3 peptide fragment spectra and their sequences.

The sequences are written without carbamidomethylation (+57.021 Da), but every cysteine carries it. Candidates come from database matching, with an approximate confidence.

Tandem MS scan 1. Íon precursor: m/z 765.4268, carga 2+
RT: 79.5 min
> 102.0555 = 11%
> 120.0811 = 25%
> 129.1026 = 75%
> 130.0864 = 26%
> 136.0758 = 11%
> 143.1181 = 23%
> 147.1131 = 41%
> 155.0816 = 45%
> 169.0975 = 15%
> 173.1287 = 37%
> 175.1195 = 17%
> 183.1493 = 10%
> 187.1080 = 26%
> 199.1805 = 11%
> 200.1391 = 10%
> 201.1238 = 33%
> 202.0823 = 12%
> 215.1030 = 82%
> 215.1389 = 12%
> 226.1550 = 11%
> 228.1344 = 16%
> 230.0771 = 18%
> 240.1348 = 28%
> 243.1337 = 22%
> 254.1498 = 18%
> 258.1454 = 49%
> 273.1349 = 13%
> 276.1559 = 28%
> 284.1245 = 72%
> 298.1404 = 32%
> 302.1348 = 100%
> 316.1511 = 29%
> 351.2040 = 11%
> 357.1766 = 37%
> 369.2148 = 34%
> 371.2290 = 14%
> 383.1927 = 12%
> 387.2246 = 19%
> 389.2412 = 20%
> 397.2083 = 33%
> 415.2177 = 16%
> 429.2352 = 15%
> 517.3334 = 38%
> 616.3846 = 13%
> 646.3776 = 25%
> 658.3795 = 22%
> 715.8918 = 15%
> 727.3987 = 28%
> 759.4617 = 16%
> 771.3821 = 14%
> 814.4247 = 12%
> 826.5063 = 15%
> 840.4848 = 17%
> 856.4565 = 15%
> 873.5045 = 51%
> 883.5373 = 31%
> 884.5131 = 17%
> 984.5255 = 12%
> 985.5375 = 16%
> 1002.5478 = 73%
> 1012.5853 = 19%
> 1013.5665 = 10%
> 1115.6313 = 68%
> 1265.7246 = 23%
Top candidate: VDSLLENLEKIEK (prob. 99%)
Measured neutral mass: 1528.839 Da
Peak assignments:
ion	m/z
imm(E)	102.06
y1-H2O	129.10
y1-NH3	130.09
y1	147.11
int. SL-CO	173.13
a2	187.11
int. NL-CO	200.14
int. SL	201.12
b2	215.10
int. LE-CO	215.14
int. NL	228.13
int. LE	243.13
y2-H2O	258.15
y2	276.16
b3-H2O	284.12
int. DSL-H2O	298.14
b3	302.13
int. DSL	316.15
int. LEN	357.18
y3-H2O	371.23
a4	387.22
y3	389.24
b4-H2O	397.21
b4	415.22
int. DSLL	429.24
y4	517.33
y5	646.38
y11(2+)	658.38
y12(2+)	715.89
y6	759.46
b7	771.38
y7	873.50
y8	1002.55
y9	1115.63

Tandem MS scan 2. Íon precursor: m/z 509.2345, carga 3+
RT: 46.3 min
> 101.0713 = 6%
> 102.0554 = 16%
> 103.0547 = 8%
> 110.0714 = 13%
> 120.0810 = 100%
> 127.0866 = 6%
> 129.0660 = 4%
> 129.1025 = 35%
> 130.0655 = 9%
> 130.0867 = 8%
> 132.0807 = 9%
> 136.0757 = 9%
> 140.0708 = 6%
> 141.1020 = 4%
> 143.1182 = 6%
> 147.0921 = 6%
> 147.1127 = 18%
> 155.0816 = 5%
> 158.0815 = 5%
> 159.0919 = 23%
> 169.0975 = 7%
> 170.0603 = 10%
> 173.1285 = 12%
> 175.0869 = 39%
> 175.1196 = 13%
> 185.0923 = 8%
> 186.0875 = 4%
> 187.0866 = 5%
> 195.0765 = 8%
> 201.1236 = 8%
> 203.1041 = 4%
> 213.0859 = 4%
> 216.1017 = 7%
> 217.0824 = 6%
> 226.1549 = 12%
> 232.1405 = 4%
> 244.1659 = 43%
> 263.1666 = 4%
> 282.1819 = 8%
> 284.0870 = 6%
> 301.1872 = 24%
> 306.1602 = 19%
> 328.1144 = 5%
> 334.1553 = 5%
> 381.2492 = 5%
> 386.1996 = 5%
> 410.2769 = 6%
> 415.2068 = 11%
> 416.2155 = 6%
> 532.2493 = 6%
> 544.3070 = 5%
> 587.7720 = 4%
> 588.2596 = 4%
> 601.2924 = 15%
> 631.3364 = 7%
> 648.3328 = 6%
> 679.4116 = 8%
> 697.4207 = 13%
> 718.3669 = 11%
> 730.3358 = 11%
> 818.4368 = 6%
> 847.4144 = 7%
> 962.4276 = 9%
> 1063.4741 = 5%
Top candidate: FWETDESSKDGPK (prob. 99%)
Protein match: Pumilio homolog 1 (PUM1, Q14671); Measured neutral mass: 1524.682 Da
Peak assignments:
ion	m/z
imm(E)	102.06
imm(F)	120.08
int. GP-CO	127.09
y1-H2O	129.10
y1-NH3	130.09
y1	147.11
int. GP	155.08
imm(W)	159.09
int. TD	217.08
y2-H2O	226.15
y2	244.17
y3	301.19
a2	306.16
b2	334.16
y8-H2O(2+)	415.21
y4	416.22
y10(2+)	532.25
y5	544.31
y11-H2O(2+)	587.77
y11-NH3(2+)	588.26
y6	631.34
y7	718.37
y8	847.41
y9	962.43
y10	1063.47

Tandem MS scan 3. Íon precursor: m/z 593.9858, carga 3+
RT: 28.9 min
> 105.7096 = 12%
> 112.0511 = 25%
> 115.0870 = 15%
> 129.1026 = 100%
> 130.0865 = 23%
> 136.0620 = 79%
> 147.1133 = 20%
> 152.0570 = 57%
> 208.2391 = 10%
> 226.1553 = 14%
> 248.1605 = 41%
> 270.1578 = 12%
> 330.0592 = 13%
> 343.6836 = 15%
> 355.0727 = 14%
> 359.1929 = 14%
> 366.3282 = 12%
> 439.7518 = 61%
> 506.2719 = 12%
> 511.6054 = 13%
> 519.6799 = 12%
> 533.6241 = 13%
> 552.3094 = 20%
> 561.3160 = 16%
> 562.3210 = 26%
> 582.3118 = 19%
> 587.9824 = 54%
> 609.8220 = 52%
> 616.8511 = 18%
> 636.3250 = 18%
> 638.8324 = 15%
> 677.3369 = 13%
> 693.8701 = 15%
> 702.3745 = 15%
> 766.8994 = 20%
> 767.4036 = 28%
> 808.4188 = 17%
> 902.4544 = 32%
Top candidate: RRPENPKPQDGKETK (prob. 99%)
Protein match: Y-box-binding protein 1 (YBX1, P67809); Measured neutral mass: 1778.936 Da
Peak assignments:
ion	m/z
y1-H2O	129.10
y1-NH3	130.09
y1	147.11
int. PK	226.16
y2	248.16
b4(2+)	270.16
y3-H2O	359.19
b7(2+)	439.75
b9(2+)	552.31
y5	562.32
parent-H2O(3+)	587.98
b10(2+)	609.82
b5-NH3	636.33
y6	677.34
b12-NH3(2+)	693.87
b12(2+)	702.37
b13(2+)	766.90
b13(2+)+i	767.40
b14-H2O(2+)	808.42
y8	902.45

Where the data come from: The study's record names Escherichia coli and Homo sapiens. Sample conditions: strain: HEK-293; material: cells; method: Q Exactive, data-dependent HCD, unlabeled. The protease here was trypsin. The method of fragmentation was HCD.